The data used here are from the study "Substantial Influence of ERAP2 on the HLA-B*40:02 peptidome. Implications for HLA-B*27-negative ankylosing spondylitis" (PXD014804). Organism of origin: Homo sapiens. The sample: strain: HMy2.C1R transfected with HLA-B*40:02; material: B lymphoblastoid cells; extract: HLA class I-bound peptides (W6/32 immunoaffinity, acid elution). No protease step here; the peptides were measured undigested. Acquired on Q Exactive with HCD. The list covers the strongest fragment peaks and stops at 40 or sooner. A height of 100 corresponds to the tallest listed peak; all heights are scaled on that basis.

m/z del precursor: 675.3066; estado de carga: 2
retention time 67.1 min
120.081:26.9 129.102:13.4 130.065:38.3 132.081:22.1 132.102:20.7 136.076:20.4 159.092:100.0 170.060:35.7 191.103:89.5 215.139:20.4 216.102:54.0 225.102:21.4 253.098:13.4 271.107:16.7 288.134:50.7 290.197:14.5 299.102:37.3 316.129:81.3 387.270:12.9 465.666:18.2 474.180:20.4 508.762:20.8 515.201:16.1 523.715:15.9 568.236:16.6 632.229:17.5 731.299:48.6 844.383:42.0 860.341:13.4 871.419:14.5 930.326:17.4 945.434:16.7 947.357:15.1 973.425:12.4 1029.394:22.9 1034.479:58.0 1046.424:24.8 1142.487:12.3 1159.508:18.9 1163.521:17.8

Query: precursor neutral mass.
Applying (m/z − 1.00728) × 2 yields 1348.599 Da.

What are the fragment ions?
- 191.103: y2 +TA
- 871.419: y8
- 1034.479: y9 +Y
- 1163.521: y10 +E
- 316.129: b2 +WE
- 947.357: b7
- 474.180: b7(2+)
- 1046.424: b8 +V
- 523.715: b8(2+)
- 1159.508: b9 +I
- 288.134: a2
- 215.139: int(IT)
- 136.076: imm Y
- 159.092: imm W

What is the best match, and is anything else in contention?
WEYDESHVITA
Estimated confidence: 99%
Next best: n/a

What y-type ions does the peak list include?
y2, y8, y9 and y10.

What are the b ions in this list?
b2, b7, b8 and b9.

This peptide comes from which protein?
Serine/threonine/tyrosine-interacting-like protein 1 (STYXL1, Q9Y6J8), residues 40 to 50.